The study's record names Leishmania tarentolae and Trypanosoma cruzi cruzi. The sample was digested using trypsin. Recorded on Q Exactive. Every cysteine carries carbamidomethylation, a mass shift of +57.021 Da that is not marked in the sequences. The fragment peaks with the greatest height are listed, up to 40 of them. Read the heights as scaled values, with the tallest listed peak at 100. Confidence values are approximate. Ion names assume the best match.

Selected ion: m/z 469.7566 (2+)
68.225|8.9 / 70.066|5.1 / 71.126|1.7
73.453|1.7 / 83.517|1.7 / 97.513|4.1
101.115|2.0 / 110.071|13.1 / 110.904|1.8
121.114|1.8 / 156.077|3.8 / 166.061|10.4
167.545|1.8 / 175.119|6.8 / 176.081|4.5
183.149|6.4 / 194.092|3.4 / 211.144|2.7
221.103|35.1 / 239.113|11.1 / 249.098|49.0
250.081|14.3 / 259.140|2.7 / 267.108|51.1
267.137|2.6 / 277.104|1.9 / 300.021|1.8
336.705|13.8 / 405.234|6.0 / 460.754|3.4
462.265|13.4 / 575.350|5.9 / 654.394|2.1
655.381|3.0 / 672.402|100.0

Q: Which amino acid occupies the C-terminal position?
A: Arginine (R)

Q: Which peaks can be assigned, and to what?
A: 175.119 [y1]; 462.265 [y4]; 575.350 [y5]; 672.402 [y6]; 336.705 [y6++]; 405.234 [y7++]; 267.108 [b2]; 259.140 [y2-NH3]; 654.394 [y6-H2O]; 655.381 [y6-NH3]; 249.098 [b2-H2O]; 239.113 [a2]; 460.754 [precursor-H2O++]; 183.149 [int PI-CO]; 211.144 [int PI]; 70.066 [Imm-P]; 110.071 [Imm-H]

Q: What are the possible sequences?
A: EHPISVTR
Confidence: very high

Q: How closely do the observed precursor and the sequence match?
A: The computed m/z is 469.7563; the error is therefore +0.6 ppm.